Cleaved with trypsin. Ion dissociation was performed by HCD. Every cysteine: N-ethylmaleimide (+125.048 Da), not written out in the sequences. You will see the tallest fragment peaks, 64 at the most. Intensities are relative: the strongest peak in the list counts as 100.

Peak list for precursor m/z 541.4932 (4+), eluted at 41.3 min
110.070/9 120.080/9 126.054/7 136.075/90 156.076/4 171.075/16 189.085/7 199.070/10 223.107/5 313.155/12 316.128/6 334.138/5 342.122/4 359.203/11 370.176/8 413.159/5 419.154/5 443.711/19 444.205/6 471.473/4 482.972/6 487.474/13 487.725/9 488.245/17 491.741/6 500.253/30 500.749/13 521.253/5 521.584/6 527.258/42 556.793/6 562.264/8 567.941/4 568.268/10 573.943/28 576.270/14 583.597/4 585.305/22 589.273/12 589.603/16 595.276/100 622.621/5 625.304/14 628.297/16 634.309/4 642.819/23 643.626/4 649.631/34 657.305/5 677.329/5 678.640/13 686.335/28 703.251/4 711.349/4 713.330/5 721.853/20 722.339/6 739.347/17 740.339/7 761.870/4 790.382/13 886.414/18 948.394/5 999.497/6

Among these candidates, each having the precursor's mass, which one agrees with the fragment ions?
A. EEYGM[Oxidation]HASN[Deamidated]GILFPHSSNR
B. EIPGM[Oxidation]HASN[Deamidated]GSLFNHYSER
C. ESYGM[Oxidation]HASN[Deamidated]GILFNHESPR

The answer is ESYGM[Oxidation]HASN[Deamidated]GILFNHESPR, option C. Looking at matched b and y ions, we get 2 for A, 1 for B and 21 for C.

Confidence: 90%
Alternatives: ESYGMH[Oxidation]ASN[Deamidated]GILFNHESPR (5%)
Annotated peaks, taking the likeliest candidate:
  110.070 imm. H
  120.080 imm. F
  136.075 imm. Y
  189.085 a(2)
  199.070 b(2)-18
  313.155 y(5)^2+
  342.122 internal GM[Oxidation]H
  359.203 y(3)
  370.176 y(6)^2+
  413.159 internal GM[Oxidation]HA
  419.154 b(4)-18
  443.711 y(7)^2+
  487.474 y(17)^4+
  487.725 y(17)^4+ isotope
  488.245 y(4)
  491.741 y(8)-17^2+
  500.253 y(8)^2+
  527.258 y(14)^3+
  556.793 y(9)^2+
  576.270 y(15)^3+
  585.305 y(10)^2+
  595.276 y(16)^3+
  625.304 y(5)
  634.309 y(11)-17^2+
  642.819 y(11)^2+
  649.631 y(17)^3+
  677.329 y(12)-18^2+
  678.640 y(18)^3+
  686.335 y(12)^2+
  703.251 b(6)-18
  721.853 y(13)^2+
  739.347 y(6)
  790.382 y(14)^2+
  886.414 y(7)
  999.497 y(8)